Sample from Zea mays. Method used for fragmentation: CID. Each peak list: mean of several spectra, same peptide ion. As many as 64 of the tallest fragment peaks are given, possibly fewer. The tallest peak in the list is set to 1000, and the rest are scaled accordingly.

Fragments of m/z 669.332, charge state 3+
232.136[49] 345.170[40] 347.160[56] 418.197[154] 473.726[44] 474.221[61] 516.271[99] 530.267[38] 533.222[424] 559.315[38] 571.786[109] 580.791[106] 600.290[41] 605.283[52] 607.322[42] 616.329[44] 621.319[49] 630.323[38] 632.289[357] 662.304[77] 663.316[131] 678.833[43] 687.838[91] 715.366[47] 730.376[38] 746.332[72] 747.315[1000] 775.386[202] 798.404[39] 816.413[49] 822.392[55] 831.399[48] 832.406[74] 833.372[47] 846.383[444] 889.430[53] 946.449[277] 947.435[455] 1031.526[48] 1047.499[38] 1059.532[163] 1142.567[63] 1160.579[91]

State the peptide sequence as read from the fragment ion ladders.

The precursor is at m/z 669.332, its charge is 3+, and its neutral mass is 2004.974 Da.

y series, reading in from the C-terminus, initial value water plus a proton (19.018):
y2 232.136: +213.118 = a gap, perhaps G + R, or N + V
y3 347.160: +115.024 = perhaps D
y4 418.197: +71.037 = A
y5 533.222: +115.025 = D
y6 632.289: +99.067 = V
y7 747.315: +115.026 = D
y8 846.383: +99.068 = V
y9 947.435: +101.052 = T
From the last y ion to the intact peptide (MH+): 1058.55 = a gap (residues unknown)

The b series is read from the N-terminus and starts from a proton (1.007):
b(n) 345.170: +344.163 = a gap (residues unknown)
b(n) 605.283: +260.113 = a gap, perhaps L/I + M(+15.99), or P + Y
b(n) 662.304: +57.021 = G
b(n) 775.386: +113.082 = L/I
b(n) 832.406: +57.020 = G
b(n) 889.430: +57.024 = G
b(n) 946.449: +57.019 = G
b(n) 1059.532: +113.083 = L/I
b(n) 1160.579: +101.047 = T

Combined: [344.163 Da][260.113 Da]GLGGGLTVDVDA[115.024 Da][213.118 Da]. These steps give only the mass of each gap. L is written for L/I.

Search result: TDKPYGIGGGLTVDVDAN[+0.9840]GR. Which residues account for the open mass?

344.163 = TDK (calculated 344.170)
260.113 = PY (calculated 260.116)
115.024 = N[+0.9840] (calculated 115.027)
213.118 = GR (calculated 213.123)
Calculated mass 2004.975 Da; observed 2004.974 Da.

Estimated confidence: high
Peak annotations: 232.136 = y2 | 347.160 = y3 | 418.197 = y4 | 533.222 = y5 | 632.289 = y6 | 747.315 = y7 | 846.383 = y8 | 947.435 = y9 | 474.221 = y9^2 | 831.399 = y17^2 | 345.170 = b3 | 605.283 = b5 | 662.304 = b6 | 775.386 = b7 | 832.406 = b8 | 889.430 = b9 | 946.449 = b10 | 473.726 = b10^2 | 1059.532 = b11 | 530.267 = b11^2 | 1160.579 = b12 | 580.791 = b12^2 | 630.323 = b13^2 | 687.838 = b14^2 | 822.392 = y17-H2O^2 | 1142.567 = b12-H2O | 571.786 = b12-H2O^2 | 621.319 = b13-H2O^2 | 678.833 = b14-H2O^2 | 1031.526 = a11 | 663.316 = p-H2O^3